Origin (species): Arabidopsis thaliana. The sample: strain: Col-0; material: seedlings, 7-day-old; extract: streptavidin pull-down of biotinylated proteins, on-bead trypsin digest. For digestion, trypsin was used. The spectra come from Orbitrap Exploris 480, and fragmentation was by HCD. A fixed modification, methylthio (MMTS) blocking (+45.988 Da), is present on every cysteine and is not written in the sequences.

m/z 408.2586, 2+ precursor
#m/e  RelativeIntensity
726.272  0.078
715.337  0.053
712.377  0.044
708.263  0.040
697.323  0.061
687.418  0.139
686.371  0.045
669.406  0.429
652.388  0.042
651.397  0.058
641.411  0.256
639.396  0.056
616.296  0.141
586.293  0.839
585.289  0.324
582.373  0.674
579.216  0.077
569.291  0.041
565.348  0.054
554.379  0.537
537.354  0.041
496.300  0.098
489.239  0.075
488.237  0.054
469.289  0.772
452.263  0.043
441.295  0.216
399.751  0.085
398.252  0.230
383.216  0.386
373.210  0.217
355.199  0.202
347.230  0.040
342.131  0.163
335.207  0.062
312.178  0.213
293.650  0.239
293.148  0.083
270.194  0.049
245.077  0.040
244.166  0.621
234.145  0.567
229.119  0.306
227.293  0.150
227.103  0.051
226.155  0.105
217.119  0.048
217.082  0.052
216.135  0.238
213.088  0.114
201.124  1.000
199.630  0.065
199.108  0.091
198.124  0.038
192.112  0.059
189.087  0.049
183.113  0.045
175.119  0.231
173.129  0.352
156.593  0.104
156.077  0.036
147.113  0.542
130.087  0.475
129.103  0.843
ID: RLQALSK, 0.65
What each peak is: 129.103 = y1-H2O, 130.087 = y1-NH3, 147.113 = y1, 201.124 = y4-NH3++, 216.135 = y2-H2O, 217.119 = y2-NH3, 234.145 = y2, 270.194 = b2, 335.207 = b6++, 347.230 = y3, 398.252 = b3, 399.751 = p-NH3++, 441.295 = a4, 452.263 = b4-NH3, 469.289 = b4, 554.379 = a5, 565.348 = b5-NH3, 582.373 = b5, 641.411 = a6, 651.397 = b6-H2O, 669.406 = b6